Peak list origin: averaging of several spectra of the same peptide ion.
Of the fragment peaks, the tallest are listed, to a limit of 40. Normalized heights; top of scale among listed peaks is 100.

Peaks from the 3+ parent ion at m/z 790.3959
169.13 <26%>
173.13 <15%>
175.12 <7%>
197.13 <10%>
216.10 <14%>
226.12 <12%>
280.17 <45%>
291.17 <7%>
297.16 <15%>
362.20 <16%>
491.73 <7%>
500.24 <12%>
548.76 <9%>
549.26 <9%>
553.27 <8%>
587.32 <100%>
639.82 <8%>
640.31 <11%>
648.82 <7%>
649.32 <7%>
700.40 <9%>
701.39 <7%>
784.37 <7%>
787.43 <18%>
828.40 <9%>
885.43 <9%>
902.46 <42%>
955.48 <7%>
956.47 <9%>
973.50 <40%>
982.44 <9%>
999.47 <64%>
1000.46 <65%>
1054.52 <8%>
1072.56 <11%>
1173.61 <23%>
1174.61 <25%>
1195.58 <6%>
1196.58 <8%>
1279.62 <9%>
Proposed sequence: SQTVHFQGN(+0.98)PVTVAN(+0.98)SIPQAGSK (confident)
PTMs: deamidation on N9 and deamidation on N15; Formula: C102H161N29O36; Calculated mass: 2368.1659 Da; Explained intensity: 73%; Cleavages seen: 15 of 22; Organism: Escherichia coli; Order not shown by the fragments: S1-Q2, T3-H5, F6-Q7, P18-Q19, G21-K23
Peak assignments:
169.13 <26%> <PV-CO internal>
173.13 <15%> <unknown>
175.12 <7%> <unknown>
197.13 <10%> <PV internal>
216.10 <14%> <b2>
226.12 <12%> <PQ internal>
280.17 <45%> <unknown>
291.17 <7%> <y3>
297.16 <15%> <PQA internal>
362.20 <16%> <y4>
491.73 <7%> <b9-H2O++>
500.24 <12%> <unknown>
548.76 <9%> <unknown>
549.26 <9%> <b10++>
553.27 <8%> <b5>
587.32 <100%> <y6>
639.82 <8%> <unknown>
640.31 <11%> <b12-H2O++>
648.82 <7%> <unknown>
649.32 <7%> <b12++>
700.40 <9%> <y7>
701.39 <7%> <unknown>
784.37 <7%> <unknown>
787.43 <18%> <y8>
828.40 <9%> <b7>
885.43 <9%> <b8>
902.46 <42%> <y9>
955.48 <7%> <y10-H2O>
956.47 <9%> <y10-NH3>
973.50 <40%> <y10>
982.44 <9%> <b9-H2O>
999.47 <64%> <unknown>
1000.46 <65%> <b9>
1054.52 <8%> <unknown>
1072.56 <11%> <y11>
1173.61 <23%> <y12>
1174.61 <25%> <y12 isotope>
1195.58 <6%> <unknown>
1196.58 <8%> <b11>
1279.62 <9%> <b12-H2O>

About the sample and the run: The biological source of the sample is Escherichia coli. Note that fragmentation was by HCD.